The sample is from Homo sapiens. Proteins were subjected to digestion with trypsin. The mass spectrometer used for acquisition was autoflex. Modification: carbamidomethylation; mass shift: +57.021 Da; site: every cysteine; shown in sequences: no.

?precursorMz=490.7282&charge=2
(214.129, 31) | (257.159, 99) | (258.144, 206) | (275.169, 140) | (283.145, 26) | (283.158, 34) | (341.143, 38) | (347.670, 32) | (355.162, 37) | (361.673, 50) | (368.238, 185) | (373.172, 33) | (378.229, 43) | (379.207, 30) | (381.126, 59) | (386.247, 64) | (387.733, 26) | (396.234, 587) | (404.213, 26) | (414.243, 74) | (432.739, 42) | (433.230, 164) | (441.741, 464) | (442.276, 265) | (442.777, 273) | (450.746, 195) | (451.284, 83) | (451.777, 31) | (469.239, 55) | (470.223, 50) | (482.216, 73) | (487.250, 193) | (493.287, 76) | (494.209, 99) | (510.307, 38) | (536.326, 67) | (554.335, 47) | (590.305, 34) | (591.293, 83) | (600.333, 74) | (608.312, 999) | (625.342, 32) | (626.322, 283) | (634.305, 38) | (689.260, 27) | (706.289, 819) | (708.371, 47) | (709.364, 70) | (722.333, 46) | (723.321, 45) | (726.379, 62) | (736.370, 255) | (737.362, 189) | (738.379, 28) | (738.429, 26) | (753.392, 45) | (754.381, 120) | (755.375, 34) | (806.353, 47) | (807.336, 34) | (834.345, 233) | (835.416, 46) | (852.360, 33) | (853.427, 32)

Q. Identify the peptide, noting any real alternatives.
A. RGS(+79.97)LPDQK
ID confidence: 99%

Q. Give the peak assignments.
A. 214.129 b2 | 257.159 y2-H2O | 258.144 y2-NH3 | 275.169 y2 | 341.143 int(PDQ) | 373.172 y3-NH3 | 381.126 b3 | 396.234 b4-H3PO4 | 441.741 parent-H3PO4 2+ | 469.239 y4-H2O | 470.223 y4-NH3 | 482.216 parent-NH3 2+ | 487.250 y4 | 493.287 b5-H3PO4 | 494.209 b4 | 600.333 y5 | 608.312 b6-H3PO4 | 689.260 b6-NH3 | 706.289 b6 | 726.379 y7-H3PO4 | 736.370 b7-H3PO4 | 806.353 a7 | 834.345 b7

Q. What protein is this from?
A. F-box only protein 42 (FBXO42, Q6P3S6), residues 486 to 493.

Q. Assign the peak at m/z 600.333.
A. mz=600.333; ion=y5; description=the last 5 residues (LPDQK), charge 1+

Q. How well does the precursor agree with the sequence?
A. Calc. m/z 490.7317, error -7.1 ppm.